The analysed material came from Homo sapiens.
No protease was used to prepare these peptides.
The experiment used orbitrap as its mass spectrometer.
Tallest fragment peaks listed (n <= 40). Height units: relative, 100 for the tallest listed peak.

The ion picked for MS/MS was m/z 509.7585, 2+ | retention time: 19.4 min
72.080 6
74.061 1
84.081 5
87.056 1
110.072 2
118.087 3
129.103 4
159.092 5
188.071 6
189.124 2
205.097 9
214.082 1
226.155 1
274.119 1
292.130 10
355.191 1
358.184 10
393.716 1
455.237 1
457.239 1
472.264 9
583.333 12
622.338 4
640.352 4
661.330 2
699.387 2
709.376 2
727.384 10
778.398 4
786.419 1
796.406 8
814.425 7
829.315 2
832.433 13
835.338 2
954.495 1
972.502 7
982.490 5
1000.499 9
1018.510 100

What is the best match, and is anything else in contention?
* RSNPKGSSW (prob. 99%)

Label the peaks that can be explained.
mz,ion
84.081,K-NH3 immonium
87.056,N immonium
159.092,W immonium
205.097,y1
274.119,y2-H2O
292.130,y2
355.191,b7-H2O++
358.184,b3
455.237,b4
457.239,int PKGSS
583.333,b5
622.338,b6-H2O
640.352,b6
661.330,y6
699.387,a7
709.376,b7-H2O
727.384,b7
786.419,a8
796.406,b8-H2O
814.425,b8
1018.510,prec